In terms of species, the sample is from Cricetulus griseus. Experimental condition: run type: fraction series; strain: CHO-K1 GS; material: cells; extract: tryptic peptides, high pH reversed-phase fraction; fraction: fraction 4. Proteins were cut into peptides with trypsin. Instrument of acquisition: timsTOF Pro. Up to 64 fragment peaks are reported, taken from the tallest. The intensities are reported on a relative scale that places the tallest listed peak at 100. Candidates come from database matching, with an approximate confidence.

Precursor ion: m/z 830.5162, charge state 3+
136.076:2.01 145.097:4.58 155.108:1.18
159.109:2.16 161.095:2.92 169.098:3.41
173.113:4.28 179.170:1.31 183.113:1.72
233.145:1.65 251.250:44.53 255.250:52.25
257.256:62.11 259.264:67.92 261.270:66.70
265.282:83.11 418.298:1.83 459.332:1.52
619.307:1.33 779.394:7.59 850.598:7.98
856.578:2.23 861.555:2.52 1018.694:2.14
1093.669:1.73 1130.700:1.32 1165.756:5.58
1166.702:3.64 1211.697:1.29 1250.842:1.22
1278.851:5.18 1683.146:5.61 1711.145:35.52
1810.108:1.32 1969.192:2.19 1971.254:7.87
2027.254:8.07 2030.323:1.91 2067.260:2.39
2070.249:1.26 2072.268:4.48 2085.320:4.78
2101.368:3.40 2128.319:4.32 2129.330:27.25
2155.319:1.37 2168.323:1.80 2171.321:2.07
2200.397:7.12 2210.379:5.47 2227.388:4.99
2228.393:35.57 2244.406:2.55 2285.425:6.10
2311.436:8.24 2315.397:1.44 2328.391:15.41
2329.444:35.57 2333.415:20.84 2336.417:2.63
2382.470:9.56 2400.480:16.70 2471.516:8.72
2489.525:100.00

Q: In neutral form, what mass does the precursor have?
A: Applying (m/z − 1.00728) × 3 yields 2488.527 Da.

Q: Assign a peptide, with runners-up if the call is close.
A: [+304.2071]-LK[+304.2071]PAFIK[+304.2071]PYGTVTAA [99%]

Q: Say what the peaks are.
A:
immonium Y 136.076
y2 161.095
b1 418.298
internal PYGTVT 619.307
y8 779.394
b2 850.598
internal PAFIK[+304.2071] 861.555
b4 1018.694
b5 1165.756
y9 1211.697
a6 1250.842
b6 1278.851
a7 1683.146
b7 1711.145
b9 1971.254
y14 2072.268
b11 2129.330
a12 2200.397
b12-H2O 2210.379
b12 2228.393
b13-H2O 2311.436
b13 2329.444
b14-H2O 2382.470
b14 2400.480
parent 2489.525

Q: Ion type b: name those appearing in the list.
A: b1, b2, b4, b5, b6, b7, b9, b11, b12, b13 and b14.

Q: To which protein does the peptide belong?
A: Trifunctional enzyme subunit beta, mitochondrial (Hadhb, A0A8C2MCX5), residues 293 to 307; number of other genes with the same peptide: 1.

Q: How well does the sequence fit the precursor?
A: By calculation the m/z is 830.5152, which means an error of +1.2 ppm.